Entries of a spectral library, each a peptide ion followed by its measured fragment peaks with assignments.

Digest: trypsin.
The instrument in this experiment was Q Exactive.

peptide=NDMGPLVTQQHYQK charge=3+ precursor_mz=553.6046
#1 (101.071,16) "Q immonium"
#2 (102.056,10)
#3 (104.053,28) "M immonium"
#4 (110.072,42) "H immonium"
#5 (117.103,12)
#6 (120.081,35)
#7 (127.087,20)
#8 (129.103,43) "y1-H2O+"
#9 (130.087,22) "y1-NH3+"
#10 (136.076,49) "Y immonium"
#11 (141.102,14)
#12 (147.113,36) "y1+"
#13 (155.082,42)
#14 (156.076,11)
#15 (175.120,30)
#16 (183.149,34)
#17 (184.072,27)
#18 (185.056,22)
#19 (196.144,11)
#20 (197.129,11)
#21 (201.124,14)
#22 (202.083,38) "a2+"
#23 (211.145,31)
#24 (215.139,14)
#25 (217.137,13)
#26 (218.125,18)
#27 (228.135,12)
#28 (230.078,57) "b2+"
#29 (240.172,11)
#30 (242.152,11)
#31 (251.104,35)
#32 (257.161,12) "y2-H2O+"
#33 (258.145,23) "y2-NH3+"
#34 (268.166,34) "int. GPL"
#35 (272.173,100)
#36 (275.173,13) "y2+"
#37 (339.241,11)
#38 (361.119,10) "b3+"
#39 (365.193,17)
#40 (421.183,15)
#41 (427.184,16)
#42 (438.236,16) "y3+"
#43 (440.276,28)
#44 (516.267,10) "y8++"
#45 (543.771,15)
#46 (575.295,23) "y4+"
#47 (621.340,19) "y10++"
#48 (629.405,12)
#49 (649.844,15) "y11++"
#50 (658.302,11)
#51 (692.346,28)
#52 (699.333,11)
#53 (703.354,12) "y5+"
#54 (742.488,15)
#55 (826.420,11)
#56 (831.411,13) "y6+"
#57 (835.369,11)
#58 (862.397,22)
#59 (863.414,30)
#60 (864.439,10)
#61 (879.547,23)
#62 (932.461,72) "y7+"
#63 (1031.527,33) "y8+"
#64 (1144.621,11) "y9+"
Probability: 99%

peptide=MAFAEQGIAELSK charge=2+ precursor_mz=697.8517
#1 (101.071,9) "Q immonium"
#2 (104.053,24) "M immonium"
#3 (110.072,12)
#4 (120.081,100) "F immonium"
#5 (129.066,5)
#6 (129.103,19) "y1-H2O+"
#7 (130.069,15)
#8 (130.086,7) "y1-NH3+"
#9 (136.076,43)
#10 (147.113,12) "y1+"
#11 (157.134,11) "int. IA-CO"
#12 (159.092,7)
#13 (173.092,5) "int. AE-CO"
#14 (175.090,49) "a2+"
#15 (175.118,14)
#16 (181.097,8)
#17 (185.129,8) "int. IA"
#18 (185.165,5)
#19 (187.144,5)
#20 (191.118,25) "int. AF-CO"
#21 (201.087,16) "int. AE"
#22 (203.085,67) "b2+"
#23 (219.113,32) "int. AF"
#24 (234.146,23) "y2+"
#25 (240.099,7) "int. EQ-H2O"
#26 (242.150,6) "int. GIA"
#27 (244.166,6)
#28 (247.109,5)
#29 (258.108,5) "int. EQ"
#30 (290.150,9) "int. AFA"
#31 (292.130,8)
#32 (305.132,7)
#33 (314.172,5) "int. IAE"
#34 (347.230,18) "y3+"
#35 (348.155,8) "int. FAE"
#36 (350.154,42) "b3+"
#37 (353.182,5)
#38 (371.192,7) "int. GIAE"
#39 (382.209,5)
#40 (410.203,5)
#41 (421.192,8) "b4+"
#42 (476.275,17) "y4+"
#43 (481.241,5)
#44 (482.227,7)
#45 (499.254,6)
#46 (547.311,34) "y5+"
#47 (642.397,5)
#48 (660.398,8) "y6+"
#49 (717.417,44) "y7+"
#50 (743.422,8)
#51 (753.433,6)
#52 (798.426,9)
#53 (827.466,6) "y8-H2O+"
#54 (828.449,22) "y8-NH3+"
#55 (845.473,23) "y8+"
#56 (874.459,10)
#57 (945.497,10)
#58 (956.507,9) "y9-H2O+"
#59 (974.517,34) "y9+"
#60 (991.325,5)
#61 (1045.555,38) "y10+"
#62 (1104.415,7)
#63 (1192.623,17) "y11+"
#64 (1263.650,7) "y12+"
Probability: 99%

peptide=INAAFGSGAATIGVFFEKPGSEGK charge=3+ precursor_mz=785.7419
#1 (101.071,8)
#2 (110.072,18)
#3 (120.081,57) "F immonium"
#4 (129.103,26) "y1-H2O+"
#5 (130.065,22)
#6 (133.061,36)
#7 (136.076,21)
#8 (147.113,11) "y1+"
#9 (158.092,9) "int. NA-CO"
#10 (159.092,75)
#11 (173.056,43)
#12 (175.119,14)
#13 (183.113,16)
#14 (186.088,24) "int. NA"
#15 (187.088,9)
#16 (190.082,36)
#17 (199.181,14)
#18 (200.140,18) "a2+"
#19 (201.123,11)
#20 (204.134,12) "y2+"
#21 (211.108,18) "b2-NH3+"
#22 (213.087,29)
#23 (228.135,100) "b2+"
#24 (229.141,9) "b2+ isotope"
#25 (244.108,15)
#26 (254.150,10)
#27 (257.125,29) "int. NAA"
#28 (272.172,18)
#29 (299.172,81) "b3+"
#30 (300.179,8)
#31 (325.188,26)
#32 (326.175,12)
#33 (331.140,12)
#34 (351.203,11)
#35 (353.183,8) "b4-NH3+"
#36 (370.214,14) "b4+"
#37 (376.157,10)
#38 (385.209,25)
#39 (388.161,13)
#40 (404.193,10) "int. NAAF"
#41 (427.189,10)
#42 (456.290,10)
#43 (484.280,15)
#44 (498.293,13)
#45 (520.218,9)
#46 (540.280,11)
#47 (556.265,9)
#48 (574.283,82) "y6+"
#49 (672.323,9)
#50 (702.380,28) "y7+"
#51 (767.412,11)
#52 (831.419,12) "y8+"
#53 (919.974,13) "y19++"
#54 (975.558,15)
#55 (978.495,21) "y9+"
#56 (993.512,12) "y20++"
#57 (1018.481,33)
#58 (1107.564,10)
#59 (1125.560,41) "y10+"
#60 (1224.628,11) "y11+"
#61 (1281.650,57) "y12+"
#62 (1394.739,16) "y13+"
#63 (1495.778,13) "y14+"
#64 (1566.822,8) "y15+"
Probability: 99%

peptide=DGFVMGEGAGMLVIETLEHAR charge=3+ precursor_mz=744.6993
#1 (103.055,2)
#2 (104.053,5) "M immonium"
#3 (120.081,100) "F immonium"
#4 (136.076,2)
#5 (155.118,4)
#6 (173.056,4) "b2+"
#7 (175.119,5) "y1+"
#8 (185.165,2)
#9 (186.087,2) "int. GAG"
#10 (187.072,4) "int. GE"
#11 (187.144,6)
#12 (189.069,3) "int. MG"
#13 (203.121,5) "int. VM-CO"
#14 (219.150,4)
#15 (231.117,2) "int. VM"
#16 (241.130,3)
#17 (244.093,6) "int. GEG"
#18 (246.156,4) "y2+"
#19 (260.107,2) "int. AGM"
#20 (275.103,7)
#21 (287.136,2)
#22 (292.130,6) "a3+"
#23 (297.121,2)
#24 (302.154,3) "int. GML"
#25 (315.130,3) "int. GEGA"
#26 (317.128,3) "int. GAGM"
#27 (318.110,2) "int. MGE"
#28 (320.124,56) "b3+"
#29 (352.162,2)
#30 (358.140,3)
#31 (370.173,2)
#32 (383.216,10) "y3+"
#33 (391.198,4) "a4+"
#34 (402.220,2)
#35 (419.192,10) "b4+"
#36 (427.192,4)
#37 (428.156,3)
#38 (430.213,3)
#39 (485.182,4)
#40 (503.193,3)
#41 (512.260,7) "y4+"
#42 (558.236,3)
#43 (588.282,2)
#44 (598.267,3)
#45 (625.343,4) "y5+"
#46 (634.230,2)
#47 (715.337,2)
#48 (726.390,14) "y6+"
#49 (729.305,2)
#50 (748.902,3) "y14++"
#51 (837.419,2) "y7-H2O+"
#52 (841.931,5) "y16++"
#53 (846.386,2)
#54 (855.433,25) "y7+"
#55 (907.451,4) "y17++"
#56 (950.509,2) "y8-H2O+"
#57 (951.502,2)
#58 (968.517,43) "y8+"
#59 (1009.044,3)
#60 (1067.586,33) "y9+"
#61 (1180.670,21) "y10+"
#62 (1311.713,5) "y11+"
#63 (1368.734,10) "y12+"
#64 (1496.789,3) "y14+"
Probability: 99%

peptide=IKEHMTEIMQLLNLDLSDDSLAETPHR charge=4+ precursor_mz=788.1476
#1 (101.071,20) "Q immonium"
#2 (104.053,31) "M immonium"
#3 (110.072,12) "H immonium"
#4 (120.081,11)
#5 (129.102,11)
#6 (130.066,27)
#7 (159.091,26)
#8 (175.119,42) "y1+"
#9 (183.113,11) "int. LS-H2O"
#10 (200.139,29) "int. LN-CO"
#11 (201.124,24) "int. LS"
#12 (215.118,11)
#13 (228.135,56) "int. LN"
#14 (229.118,15) "int. LD"
#15 (242.127,12)
#16 (260.106,22) "int. MQ"
#17 (260.139,10)
#18 (271.107,15)
#19 (288.134,14)
#20 (341.220,11) "int. LLN"
#21 (343.162,29) "int. NLD"
#22 (373.191,14) "int. IMQ"
#23 (409.231,87) "y3+"
#24 (435.215,14) "b7++"
#25 (439.220,11)
#26 (456.246,18) "int. LNLD"
#27 (477.758,12)
#28 (491.757,24) "b8++"
#29 (510.279,71) "y4+"
#30 (557.277,22) "b9++"
#31 (565.789,15)
#32 (612.306,11) "b10-H2O++"
#33 (621.306,61) "b10++"
#34 (629.262,13)
#35 (639.323,67) "b5+"
#36 (670.827,13) "y12++"
#37 (677.845,36) "b11++"
#38 (710.359,100) "y6+"
#39 (728.337,15) "y13++"
#40 (734.395,12) "b12++"
#41 (734.891,12) "b12++ isotope"
#42 (797.325,13)
#43 (823.443,30) "y7+"
#44 (841.907,11) "y15++"
#45 (869.418,28) "b7+"
#46 (898.443,11) "y16++"
#47 (910.475,31) "y8+"
#48 (934.393,13)
#49 (954.746,16)
#50 (955.097,23)
#51 (955.412,24)
#52 (982.503,40) "b8+"
#53 (1025.502,26) "y9+"
#54 (1113.546,25) "b9+"
#55 (1114.524,17)
#56 (1120.451,24)
#57 (1140.530,29) "y10+"
#58 (1227.563,63) "y11+"
#59 (1233.528,11)
#60 (1241.606,27) "b10+"
#61 (1340.649,24) "y12+"
#62 (1354.683,14) "b11+"
#63 (1455.686,27) "y13+"
#64 (1456.656,17)
Probability: 99%

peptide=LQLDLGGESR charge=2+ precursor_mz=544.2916
#1 (101.071,5) "Q immonium"
#2 (102.055,5) "E immonium"
#3 (110.072,17)
#4 (120.081,40)
#5 (129.102,11)
#6 (130.050,4)
#7 (130.065,4)
#8 (131.118,46)
#9 (136.076,14)
#10 (143.118,5) "int. LG-CO"
#11 (147.076,8)
#12 (147.113,6)
#13 (156.077,11)
#14 (157.134,5)
#15 (158.093,5) "y1-NH3+"
#16 (159.091,18)
#17 (166.061,6)
#18 (171.113,4) "int. LG"
#19 (171.149,6)
#20 (175.072,5)
#21 (175.119,21) "y1+"
#22 (185.165,7)
#23 (193.082,5)
#24 (197.129,8)
#25 (201.124,10) "int. LD-CO"
#26 (205.098,7)
#27 (208.096,9)
#28 (213.160,5)
#29 (214.155,8) "a2+"
#30 (219.355,8)
#31 (223.107,10)
#32 (225.123,26) "b2-NH3+"
#33 (229.119,5) "int. LD"
#34 (235.121,16)
#35 (242.150,67) "b2+"
#36 (244.165,4)
#37 (251.103,5)
#38 (251.150,5)
#39 (262.151,23) "y2+"
#40 (267.116,4)
#41 (340.151,5)
#42 (357.176,4) "int. QLD"
#43 (407.732,22)
#44 (412.724,6)
#45 (448.217,8) "y4+"
#46 (456.259,14)
#47 (470.261,4) "b4+"
#48 (478.744,16) "y9-H2O++"
#49 (505.237,45) "y5+"
#50 (564.313,13)
#51 (618.321,61) "y6+"
#52 (677.398,24)
#53 (716.333,5)
#54 (733.347,50) "y7+"
#55 (774.418,4)
#56 (814.451,13)
#57 (837.444,4)
#58 (846.432,100) "y8+"
#59 (874.464,5)
#60 (887.494,6)
#61 (911.512,5)
#62 (912.504,4)
#63 (957.470,15) "y9-NH3+"
#64 (974.487,6) "y9+"
Probability: 99%